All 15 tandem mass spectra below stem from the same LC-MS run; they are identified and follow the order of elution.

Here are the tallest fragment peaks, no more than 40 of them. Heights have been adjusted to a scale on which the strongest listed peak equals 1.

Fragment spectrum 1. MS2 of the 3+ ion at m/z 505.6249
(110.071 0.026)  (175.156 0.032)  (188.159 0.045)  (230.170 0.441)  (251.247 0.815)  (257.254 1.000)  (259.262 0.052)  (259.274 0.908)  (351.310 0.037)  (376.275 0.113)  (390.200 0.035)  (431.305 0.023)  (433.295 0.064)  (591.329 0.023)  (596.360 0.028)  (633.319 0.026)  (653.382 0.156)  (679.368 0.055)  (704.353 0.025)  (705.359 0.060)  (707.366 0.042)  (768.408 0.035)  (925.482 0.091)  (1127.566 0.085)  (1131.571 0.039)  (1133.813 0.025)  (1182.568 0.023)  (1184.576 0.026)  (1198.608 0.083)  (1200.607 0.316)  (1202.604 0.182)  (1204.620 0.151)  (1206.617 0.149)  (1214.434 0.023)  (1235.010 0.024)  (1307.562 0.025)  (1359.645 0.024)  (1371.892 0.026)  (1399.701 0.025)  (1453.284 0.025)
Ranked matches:
* [TMT6plex]-C[Carbamidomethyl]K[TMT6plex]DGYGK[TMT6plex] (90%)
Modified residues: a TMT 6/10/11-plex tag on the N-terminus, carbamidomethylation on C1, a TMT 6/10/11-plex tag on K2 and a TMT 6/10/11-plex tag on K7
Share of listed intensity explained: 16%
Peak annotations: 230.170 tag ion; 653.382 y4+; 376.275 y1+; 433.295 y2+; 768.408 y5+; 390.200 b1+; 596.360 y3+

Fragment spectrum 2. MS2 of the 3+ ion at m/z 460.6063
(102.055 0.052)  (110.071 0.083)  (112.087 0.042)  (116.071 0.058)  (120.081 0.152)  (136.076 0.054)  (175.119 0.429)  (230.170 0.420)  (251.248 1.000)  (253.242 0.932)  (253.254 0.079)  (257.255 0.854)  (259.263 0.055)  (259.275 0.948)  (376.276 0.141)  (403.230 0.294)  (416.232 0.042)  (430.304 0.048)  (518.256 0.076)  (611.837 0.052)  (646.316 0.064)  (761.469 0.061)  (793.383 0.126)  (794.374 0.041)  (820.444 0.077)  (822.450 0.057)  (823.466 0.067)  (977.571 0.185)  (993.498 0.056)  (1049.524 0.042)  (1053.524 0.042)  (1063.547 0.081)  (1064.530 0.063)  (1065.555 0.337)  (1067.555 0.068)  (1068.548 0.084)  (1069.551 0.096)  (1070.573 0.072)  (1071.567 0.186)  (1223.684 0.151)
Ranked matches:
* [TMT6plex]-K[TMT6plex]FQDVER (99%)
Modified residues: a TMT 6/10/11-plex tag on the N-terminus and a TMT 6/10/11-plex tag on K1
Share of listed intensity explained: 21%
Peak annotations: 175.119 y1+; 230.170 tag ion; 403.230 y3+; 120.081 Imm-F; 793.383 y6+; 518.256 y4+; 646.316 y5+; 102.055 Imm-E; 112.087 Imm-R-NH3

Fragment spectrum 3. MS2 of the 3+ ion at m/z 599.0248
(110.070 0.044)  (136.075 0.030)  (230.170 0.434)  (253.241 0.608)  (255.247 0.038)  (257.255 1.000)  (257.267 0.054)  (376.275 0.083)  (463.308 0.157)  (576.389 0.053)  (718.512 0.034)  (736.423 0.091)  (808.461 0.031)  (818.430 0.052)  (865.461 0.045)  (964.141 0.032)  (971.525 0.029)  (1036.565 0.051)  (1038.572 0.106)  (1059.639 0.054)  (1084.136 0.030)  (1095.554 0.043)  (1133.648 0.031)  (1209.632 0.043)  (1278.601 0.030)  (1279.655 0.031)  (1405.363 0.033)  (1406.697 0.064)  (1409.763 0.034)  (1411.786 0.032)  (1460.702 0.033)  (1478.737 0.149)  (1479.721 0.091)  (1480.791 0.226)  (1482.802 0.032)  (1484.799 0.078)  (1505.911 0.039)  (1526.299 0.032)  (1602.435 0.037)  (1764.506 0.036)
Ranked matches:
* [TMT6plex]-K[TMT6plex]ITEEC[Carbamidomethyl]LSK[TMT6plex] (90%)
Modified residues: a TMT 6/10/11-plex tag on the N-terminus, a TMT 6/10/11-plex tag on K1, carbamidomethylation on C6 and a TMT 6/10/11-plex tag on K9
Share of listed intensity explained: 23%
Peak annotations: 230.170 tag ion; 463.308 y2+; 736.423 y4+; 376.275 y1+; 1059.639 b5+; 576.389 y3+; 865.461 y5+; 1095.554 y7+

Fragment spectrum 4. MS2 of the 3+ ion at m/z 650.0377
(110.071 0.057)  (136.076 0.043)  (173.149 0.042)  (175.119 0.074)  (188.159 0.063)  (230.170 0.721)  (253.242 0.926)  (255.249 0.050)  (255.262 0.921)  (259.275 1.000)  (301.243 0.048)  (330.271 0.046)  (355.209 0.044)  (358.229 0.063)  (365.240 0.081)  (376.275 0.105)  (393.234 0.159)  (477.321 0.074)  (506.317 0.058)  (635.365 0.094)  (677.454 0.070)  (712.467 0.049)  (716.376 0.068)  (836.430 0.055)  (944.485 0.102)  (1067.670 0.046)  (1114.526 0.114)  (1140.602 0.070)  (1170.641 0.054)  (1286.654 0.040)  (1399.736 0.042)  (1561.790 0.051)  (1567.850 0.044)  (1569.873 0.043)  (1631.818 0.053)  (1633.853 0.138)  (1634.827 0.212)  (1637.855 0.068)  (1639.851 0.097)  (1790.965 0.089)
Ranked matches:
* [TMT6plex]-YLENSYDK[TMT6plex]TK[TMT6plex] (90%)
Modified residues: a TMT 6/10/11-plex tag on the N-terminus, a TMT 6/10/11-plex tag on K8 and a TMT 6/10/11-plex tag on K10
Share of listed intensity explained: 24%
Peak annotations: 230.170 tag ion; 393.234 b1+; 1114.526 b7+; 376.275 y1+; 635.365 b3+; 365.240 a1+; 477.321 y2+; 506.317 b2+; 836.430 b5+; 136.076 Imm-Y

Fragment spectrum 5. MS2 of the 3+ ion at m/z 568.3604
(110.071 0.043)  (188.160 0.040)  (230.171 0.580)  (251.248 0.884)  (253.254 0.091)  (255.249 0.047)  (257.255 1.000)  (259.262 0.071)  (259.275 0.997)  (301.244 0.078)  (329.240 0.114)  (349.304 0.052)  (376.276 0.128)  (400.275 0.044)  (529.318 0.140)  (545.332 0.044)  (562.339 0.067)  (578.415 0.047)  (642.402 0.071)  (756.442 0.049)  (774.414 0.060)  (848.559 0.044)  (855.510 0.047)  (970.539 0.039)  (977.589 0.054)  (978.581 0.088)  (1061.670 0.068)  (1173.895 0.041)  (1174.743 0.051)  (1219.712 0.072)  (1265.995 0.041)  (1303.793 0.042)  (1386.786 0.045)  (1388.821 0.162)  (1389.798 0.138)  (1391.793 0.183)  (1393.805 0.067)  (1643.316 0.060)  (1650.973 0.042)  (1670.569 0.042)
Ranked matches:
* [TMT6plex]-VAEINVDK[TMT6plex]K[TMT6plex] (99%)
Modified residues: a TMT 6/10/11-plex tag on the N-terminus, a TMT 6/10/11-plex tag on K8 and a TMT 6/10/11-plex tag on K9
Share of listed intensity explained: 25%
Peak annotations: 230.171 tag ion; 529.318 b3+; 376.276 y1+; 329.240 b1+; 301.244 a1+; 642.402 b4+; 1061.670 y5+; 1174.743 y6+; 756.442 b5+; 855.510 b6+; 848.559 y3+; 400.275 b2+; 1303.793 y7+; 970.539 b7+

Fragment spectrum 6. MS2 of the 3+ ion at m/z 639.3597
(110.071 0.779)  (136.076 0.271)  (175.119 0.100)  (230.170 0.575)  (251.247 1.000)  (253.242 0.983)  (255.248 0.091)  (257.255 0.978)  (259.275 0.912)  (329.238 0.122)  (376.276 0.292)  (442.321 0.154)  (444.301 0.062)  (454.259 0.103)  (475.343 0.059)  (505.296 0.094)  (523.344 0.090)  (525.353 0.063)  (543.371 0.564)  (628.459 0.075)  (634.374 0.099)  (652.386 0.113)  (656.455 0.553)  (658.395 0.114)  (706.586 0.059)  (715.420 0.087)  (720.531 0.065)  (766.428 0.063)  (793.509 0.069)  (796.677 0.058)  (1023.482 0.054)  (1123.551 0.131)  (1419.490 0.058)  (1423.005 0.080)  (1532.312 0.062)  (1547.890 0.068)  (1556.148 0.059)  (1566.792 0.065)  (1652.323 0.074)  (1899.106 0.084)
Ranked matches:
* [TMT6plex]-VLTLHGGENNEFK[TMT6plex] (99%)
Modified residues: a TMT 6/10/11-plex tag on the N-terminus and a TMT 6/10/11-plex tag on K13
Share of listed intensity explained: 40%
Peak annotations: 110.071 Imm-H; 230.170 tag ion; 543.371 b3+; 656.455 b4+; 376.276 y1+; 442.321 b2+; 1123.551 y8+; 329.238 b1+; 652.386 y3+; 634.374 y3-H2O+; 523.344 y2+; 628.459 a4+; 793.509 b5+; 525.353 b3-H2O+; 766.428 y4+

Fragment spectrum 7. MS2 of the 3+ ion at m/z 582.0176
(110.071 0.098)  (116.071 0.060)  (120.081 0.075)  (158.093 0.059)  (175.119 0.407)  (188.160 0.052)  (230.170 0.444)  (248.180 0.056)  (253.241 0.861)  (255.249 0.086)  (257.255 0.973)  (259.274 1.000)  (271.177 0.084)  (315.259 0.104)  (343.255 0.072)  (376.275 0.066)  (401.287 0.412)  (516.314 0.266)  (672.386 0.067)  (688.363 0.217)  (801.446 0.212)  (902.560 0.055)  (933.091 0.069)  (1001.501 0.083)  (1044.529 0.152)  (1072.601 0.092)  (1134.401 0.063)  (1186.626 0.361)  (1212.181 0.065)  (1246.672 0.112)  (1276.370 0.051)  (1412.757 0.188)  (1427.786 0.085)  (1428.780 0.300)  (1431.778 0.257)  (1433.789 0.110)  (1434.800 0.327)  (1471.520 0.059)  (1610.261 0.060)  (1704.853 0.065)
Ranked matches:
* [TMT6plex]-LK[TMT6plex]NELGDDLLR (99%)
Modified residues: a TMT 6/10/11-plex tag on the N-terminus and a TMT 6/10/11-plex tag on K2
Share of listed intensity explained: 30%
Peak annotations: 230.170 tag ion; 401.287 y3+; 175.119 y1+; 516.314 y4+; 688.363 y6+; 801.446 y7+; 1044.529 y9+; 315.259 a1+; 271.177 y2-NH3+; 343.255 b1+; 672.386 b8++; 158.093 y1-NH3+

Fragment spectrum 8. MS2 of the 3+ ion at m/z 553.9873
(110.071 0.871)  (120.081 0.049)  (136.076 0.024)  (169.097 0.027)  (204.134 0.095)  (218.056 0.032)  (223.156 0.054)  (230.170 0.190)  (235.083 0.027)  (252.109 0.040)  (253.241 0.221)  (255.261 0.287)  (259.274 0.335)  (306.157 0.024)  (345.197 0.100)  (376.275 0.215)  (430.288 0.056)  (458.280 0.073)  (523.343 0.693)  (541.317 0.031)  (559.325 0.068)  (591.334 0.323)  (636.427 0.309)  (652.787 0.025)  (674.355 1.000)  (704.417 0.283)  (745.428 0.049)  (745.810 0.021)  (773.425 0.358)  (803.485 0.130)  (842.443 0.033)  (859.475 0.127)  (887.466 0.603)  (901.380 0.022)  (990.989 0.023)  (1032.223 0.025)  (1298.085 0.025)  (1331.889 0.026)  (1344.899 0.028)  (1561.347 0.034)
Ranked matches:
* [TMT6plex]-DITDVNHIFK[TMT6plex] (99%)
Modified residues: a TMT 6/10/11-plex tag on the N-terminus and a TMT 6/10/11-plex tag on K10
Share of listed intensity explained: 69%
Peak annotations: 674.355 b4+; 110.071 Imm-H; 523.343 y2+; 887.466 b6+; 773.425 b5+; 636.427 y3+; 376.275 y1+; 230.170 tag ion; 859.475 a6+; 345.197 b1+; 458.280 b2+; 559.325 b3+; 430.288 a2+; 745.428 a5+; 120.081 Imm-F; 252.109 internal NH; 541.317 b3-H2O+

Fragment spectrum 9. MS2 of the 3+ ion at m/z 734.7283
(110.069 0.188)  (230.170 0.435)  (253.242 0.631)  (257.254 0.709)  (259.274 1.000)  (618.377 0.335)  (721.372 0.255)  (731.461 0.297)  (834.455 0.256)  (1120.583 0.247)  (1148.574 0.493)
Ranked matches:
* [TMT6plex]-EGFGTLQGEHWLGNAK[TMT6plex] (90%)
Modified residues: a TMT 6/10/11-plex tag on the N-terminus and a TMT 6/10/11-plex tag on K16
Share of listed intensity explained: 52%
Peak annotations: 1148.574 b9+; 230.170 tag ion; 618.377 y4+; 731.461 y5+; 834.455 b6+; 721.372 b5+; 1120.583 a9+; 110.069 Imm-H

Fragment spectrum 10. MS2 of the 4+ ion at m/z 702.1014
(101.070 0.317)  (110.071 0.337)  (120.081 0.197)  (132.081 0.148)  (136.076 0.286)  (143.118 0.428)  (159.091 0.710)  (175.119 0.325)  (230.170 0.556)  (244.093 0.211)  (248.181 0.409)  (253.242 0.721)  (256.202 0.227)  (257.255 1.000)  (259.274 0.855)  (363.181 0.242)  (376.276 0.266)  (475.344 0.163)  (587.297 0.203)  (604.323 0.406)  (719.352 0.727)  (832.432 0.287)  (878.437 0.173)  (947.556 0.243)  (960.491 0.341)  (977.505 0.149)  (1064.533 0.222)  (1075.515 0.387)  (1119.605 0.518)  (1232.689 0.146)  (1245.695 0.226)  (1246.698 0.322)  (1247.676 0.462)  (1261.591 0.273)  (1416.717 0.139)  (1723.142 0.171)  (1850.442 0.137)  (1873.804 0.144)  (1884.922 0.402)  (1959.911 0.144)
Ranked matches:
* [TMT6plex]-YTEHSTVGLAQQWDQLDQLGMR (90%)
Modified residues: a TMT 6/10/11-plex tag on the N-terminus
Share of listed intensity explained: 41%
Peak annotations: 719.352 y6+; 159.091 Imm-W; 230.170 tag ion; 604.323 y5+; 1075.515 y9+; 960.491 y8+; 110.071 Imm-H; 175.119 y1+; 101.070 Imm-Q; 832.432 y7+; 136.076 Imm-Y; 1261.591 y10+; 363.181 y3+; 587.297 y5-NH3+; 1416.717 b11+

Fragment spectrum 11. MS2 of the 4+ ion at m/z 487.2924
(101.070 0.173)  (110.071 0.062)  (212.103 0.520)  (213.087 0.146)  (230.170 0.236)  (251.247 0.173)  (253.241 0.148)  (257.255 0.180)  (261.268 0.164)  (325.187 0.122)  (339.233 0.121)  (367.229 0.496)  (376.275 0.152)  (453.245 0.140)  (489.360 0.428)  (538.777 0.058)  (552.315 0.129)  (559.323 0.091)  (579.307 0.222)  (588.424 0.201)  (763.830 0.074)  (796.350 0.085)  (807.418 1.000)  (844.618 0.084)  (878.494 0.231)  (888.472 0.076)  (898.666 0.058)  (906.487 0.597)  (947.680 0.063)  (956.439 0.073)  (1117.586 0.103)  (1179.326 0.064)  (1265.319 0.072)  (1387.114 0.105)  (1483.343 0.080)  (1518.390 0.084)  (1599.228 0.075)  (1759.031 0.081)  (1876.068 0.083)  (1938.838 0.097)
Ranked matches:
* [TMT6plex]-HPDIDVPNLQVIK[TMT6plex] (99%)
Modified residues: a TMT 6/10/11-plex tag on the N-terminus and a TMT 6/10/11-plex tag on K13
Share of listed intensity explained: 72%
Peak annotations: 807.418 b5+; 906.487 b6+; 212.103 internal PN; 367.229 b1+; 489.360 y2+; 230.170 tag ion; 878.494 a6+; 579.307 b3+; 588.424 y3+; 101.070 Imm-Q; 376.275 y1+; 213.087 internal PD; 453.245 internal PNLQ; 552.315 internal PNLQV; 325.187 internal PNL; 339.233 a1+; 1117.586 b8+; 888.472 b6-H2O+; 110.071 Imm-H

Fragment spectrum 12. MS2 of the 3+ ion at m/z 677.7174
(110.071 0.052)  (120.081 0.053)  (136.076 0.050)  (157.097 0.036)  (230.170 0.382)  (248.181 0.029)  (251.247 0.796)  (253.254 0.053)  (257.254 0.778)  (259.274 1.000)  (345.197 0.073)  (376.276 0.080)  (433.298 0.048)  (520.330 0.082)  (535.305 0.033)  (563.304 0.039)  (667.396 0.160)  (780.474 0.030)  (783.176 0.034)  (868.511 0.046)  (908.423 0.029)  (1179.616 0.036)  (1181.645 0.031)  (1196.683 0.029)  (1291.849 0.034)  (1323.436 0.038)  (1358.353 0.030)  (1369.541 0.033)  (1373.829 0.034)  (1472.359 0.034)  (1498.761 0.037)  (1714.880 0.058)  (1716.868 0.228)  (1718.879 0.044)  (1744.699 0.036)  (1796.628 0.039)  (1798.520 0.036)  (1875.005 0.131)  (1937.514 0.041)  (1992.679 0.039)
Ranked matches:
* [TMT6plex]-DAFDK[TMT6plex]ESLFSGK[TMT6plex] (90%)
Modified residues: a TMT 6/10/11-plex tag on the N-terminus, a TMT 6/10/11-plex tag on K5 and a TMT 6/10/11-plex tag on K12
Share of listed intensity explained: 20%
Peak annotations: 230.170 tag ion; 667.396 y4+; 520.330 y3+; 376.276 y1+; 345.197 b1+; 120.081 Imm-F; 433.298 y2+; 563.304 b3+; 535.305 a3+

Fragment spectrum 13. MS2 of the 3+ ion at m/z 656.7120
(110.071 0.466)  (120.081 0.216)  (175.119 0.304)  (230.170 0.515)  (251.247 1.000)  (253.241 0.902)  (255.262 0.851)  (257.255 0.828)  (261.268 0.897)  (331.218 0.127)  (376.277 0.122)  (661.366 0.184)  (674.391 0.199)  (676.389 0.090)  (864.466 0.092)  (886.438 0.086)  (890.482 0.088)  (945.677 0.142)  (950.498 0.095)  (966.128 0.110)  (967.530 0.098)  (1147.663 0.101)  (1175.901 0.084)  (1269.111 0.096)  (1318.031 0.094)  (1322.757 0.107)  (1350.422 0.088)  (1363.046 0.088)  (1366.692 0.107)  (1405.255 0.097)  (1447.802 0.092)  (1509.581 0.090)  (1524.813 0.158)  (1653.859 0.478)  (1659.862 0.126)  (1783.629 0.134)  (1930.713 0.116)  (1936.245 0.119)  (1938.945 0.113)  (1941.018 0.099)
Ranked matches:
* [TMT6plex]-TITEFEK[TMT6plex]PLFER (90%)
Modified residues: a TMT 6/10/11-plex tag on the N-terminus and a TMT 6/10/11-plex tag on K7
Share of listed intensity explained: 19%
Peak annotations: 230.170 tag ion; 175.119 y1+; 120.081 Imm-F; 674.391 b4+; 661.366 y5+; 1524.813 y10+; 331.218 b1+; 1147.663 y7+; 950.498 b6+

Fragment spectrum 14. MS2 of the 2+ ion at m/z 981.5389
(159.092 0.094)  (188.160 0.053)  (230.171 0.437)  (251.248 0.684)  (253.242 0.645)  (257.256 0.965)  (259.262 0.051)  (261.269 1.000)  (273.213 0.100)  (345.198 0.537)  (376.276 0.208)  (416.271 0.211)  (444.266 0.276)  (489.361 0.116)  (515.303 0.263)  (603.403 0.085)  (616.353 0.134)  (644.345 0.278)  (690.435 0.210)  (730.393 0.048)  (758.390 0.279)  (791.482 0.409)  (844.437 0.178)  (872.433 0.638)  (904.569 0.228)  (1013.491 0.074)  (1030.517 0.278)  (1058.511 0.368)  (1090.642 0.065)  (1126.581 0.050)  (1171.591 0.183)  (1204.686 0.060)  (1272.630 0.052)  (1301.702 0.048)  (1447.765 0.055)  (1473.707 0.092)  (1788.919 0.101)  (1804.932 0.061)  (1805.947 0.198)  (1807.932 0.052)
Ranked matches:
* [TMT6plex]-DVAENNWITSNLK[TMT6plex] (99%)
Modified residues: a TMT 6/10/11-plex tag on the N-terminus and a TMT 6/10/11-plex tag on K13
Share of listed intensity explained: 59%
Peak annotations: 872.433 b6+; 345.198 b1+; 230.171 tag ion; 791.482 y5+; 1058.511 b7+; 758.390 b5+; 644.345 b4+; 1030.517 a7+; 444.266 b2+; 515.303 b3+; 904.569 y6+; 416.271 a2+; 690.435 y4+; 376.276 y1+; 1171.591 b8+; 844.437 a6+; 616.353 a4+; 489.361 y2+; 159.092 Imm-W; 1473.707 b11+; 603.403 y3+; 1090.642 y7+; 1204.686 y8+; 1447.765 y10+; 1301.702 y9-NH3+; 730.393 a5+

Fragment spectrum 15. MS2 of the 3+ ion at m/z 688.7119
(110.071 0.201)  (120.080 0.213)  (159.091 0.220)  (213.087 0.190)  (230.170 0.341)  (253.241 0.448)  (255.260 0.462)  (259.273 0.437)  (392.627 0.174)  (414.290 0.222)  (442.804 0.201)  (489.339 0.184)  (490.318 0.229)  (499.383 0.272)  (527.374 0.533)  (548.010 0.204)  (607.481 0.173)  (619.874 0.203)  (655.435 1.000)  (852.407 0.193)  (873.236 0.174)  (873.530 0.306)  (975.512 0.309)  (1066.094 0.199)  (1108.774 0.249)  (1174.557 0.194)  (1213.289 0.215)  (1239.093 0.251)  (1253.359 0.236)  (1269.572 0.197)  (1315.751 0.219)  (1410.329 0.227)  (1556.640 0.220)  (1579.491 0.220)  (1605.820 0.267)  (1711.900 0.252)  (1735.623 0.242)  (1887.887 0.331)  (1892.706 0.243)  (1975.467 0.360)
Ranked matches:
* [TMT6plex]-ALIQFAESPDC[Carbamidomethyl]LNK[TMT6plex] (90%)
Modified residues: a TMT 6/10/11-plex tag on the N-terminus, carbamidomethylation on C11 and a TMT 6/10/11-plex tag on K14
Share of listed intensity explained: 33%
Peak annotations: 655.435 b4+; 527.374 b3+; 230.170 tag ion; 975.512 y6+; 873.530 b6+; 499.383 a3+; 490.318 y2+; 414.290 b2+; 120.080 Imm-F; 1174.557 y8-NH3+

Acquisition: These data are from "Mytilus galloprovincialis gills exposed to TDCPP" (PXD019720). Sample from Mytilus galloprovincialis. Gill proteins extracted in urea/thiourea/CHAPS, pooled (4 gills), acetone-precipitated, reduced, alkylated, trypsin-digested, TMT6plex-labelled, high-pH reversed-phase fractionated (8 fractions); nanoLC-MS/MS on an LTQ Orbitrap Elite. Experimental condition: run type: fraction series; material: gills; mixed conditions: control, solvent control (acetone) and TDCPP 10 µg/L at 7 and 28 days; extract: high pH reversed-phase peptide fraction; fraction: fraction 5. enzyme=trypsin. Instrument | LTQ Orbitrap Elite.